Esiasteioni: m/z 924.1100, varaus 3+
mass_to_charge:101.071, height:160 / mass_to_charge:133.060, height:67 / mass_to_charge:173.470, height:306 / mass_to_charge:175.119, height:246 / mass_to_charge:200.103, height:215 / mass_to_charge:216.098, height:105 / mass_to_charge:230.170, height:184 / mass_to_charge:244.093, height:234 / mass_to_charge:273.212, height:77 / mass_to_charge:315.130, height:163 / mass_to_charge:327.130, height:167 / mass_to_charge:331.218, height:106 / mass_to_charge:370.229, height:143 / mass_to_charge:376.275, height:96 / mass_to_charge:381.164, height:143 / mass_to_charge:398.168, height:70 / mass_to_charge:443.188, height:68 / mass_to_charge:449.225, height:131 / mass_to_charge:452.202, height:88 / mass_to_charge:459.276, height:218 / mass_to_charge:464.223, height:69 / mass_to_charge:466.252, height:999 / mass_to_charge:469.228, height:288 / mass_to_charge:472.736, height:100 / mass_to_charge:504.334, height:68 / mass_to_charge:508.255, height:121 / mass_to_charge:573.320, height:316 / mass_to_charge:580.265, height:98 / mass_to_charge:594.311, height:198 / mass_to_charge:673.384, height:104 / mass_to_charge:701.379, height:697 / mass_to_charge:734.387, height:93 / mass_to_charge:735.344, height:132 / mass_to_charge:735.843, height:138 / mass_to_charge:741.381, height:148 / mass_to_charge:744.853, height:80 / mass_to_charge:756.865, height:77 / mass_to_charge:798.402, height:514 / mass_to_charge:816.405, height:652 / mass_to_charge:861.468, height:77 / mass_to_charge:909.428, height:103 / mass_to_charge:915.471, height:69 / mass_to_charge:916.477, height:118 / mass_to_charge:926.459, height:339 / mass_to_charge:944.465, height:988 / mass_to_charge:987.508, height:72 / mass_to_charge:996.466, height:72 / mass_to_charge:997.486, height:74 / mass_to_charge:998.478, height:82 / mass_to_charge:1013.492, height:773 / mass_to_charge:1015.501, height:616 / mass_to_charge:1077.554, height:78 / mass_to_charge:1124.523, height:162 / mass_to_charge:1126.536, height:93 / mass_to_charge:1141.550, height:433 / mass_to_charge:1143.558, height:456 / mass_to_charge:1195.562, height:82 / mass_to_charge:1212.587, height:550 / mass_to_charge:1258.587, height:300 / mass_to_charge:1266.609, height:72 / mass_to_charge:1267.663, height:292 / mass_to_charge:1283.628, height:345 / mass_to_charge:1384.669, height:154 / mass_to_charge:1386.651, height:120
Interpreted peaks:
Imm-Q 101.071
y1 175.119
int QA 200.103
int QS 216.098
intact tag 230.170
int QN[+0.9840] 244.093
int N[+0.9840]QA 315.130
b1 331.218
int QN[+0.9840]QA 443.188
y4-NH3 449.225
b2 459.276
y4 466.252
b3 573.320
y5 594.311
a4 673.384
b4 701.379
y6 741.381
y14²⁺ 756.865
y7 798.402
b5 816.405
y8-NH3 909.428
y8 926.459
b6 944.465
a7 987.508
y9-NH3 996.466
b7-H2O 997.486
b7-NH3 998.478
y9 1013.492
b7 1015.501
y10-NH3 1124.523
b8-NH3 1126.536
y10 1141.550
b8 1143.558
y11-NH3 1195.562
y11 1212.587
b9 1258.587
y12-NH3 1266.609
y12 1283.628
y13 1384.669
b10 1386.651
Peptide: [+229.1629]-TQNQN[+0.9840]QAQDQTAAQSQGFQPGHR (confidence 0.99)
Modifications: a TMT 6/10/11-plex tag on the N-terminus and deamidation on N5; Monoisotopic mass: 2769.3018 Da; Precursor error: +2.3 ppm; Backbone bonds with an ion: 20 of 22; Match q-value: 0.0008; From protein: RNB domain-containing protein (CTHT_0027950, G0S7F4); Protein positions: 293-315; Organism: Chaetomium thermophilum; Measured neutral mass: 2769.308 Da

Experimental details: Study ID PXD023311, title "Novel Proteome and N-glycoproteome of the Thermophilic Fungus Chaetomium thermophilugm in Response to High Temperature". The material is from Thermochaetoides thermophila. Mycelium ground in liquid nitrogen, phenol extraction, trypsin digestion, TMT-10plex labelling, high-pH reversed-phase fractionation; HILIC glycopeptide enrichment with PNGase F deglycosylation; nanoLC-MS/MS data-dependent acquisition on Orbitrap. Recorded for this sample: strain: CGMCC 3.17990; material: mycelium; medium: CCM medium; time: 3 days growth; temperature: 30, 50 and 55 °C mixed in one TMT set; fraction: 2. Digestion: trypsin. Instrument: Q Exactive Plus, HCD.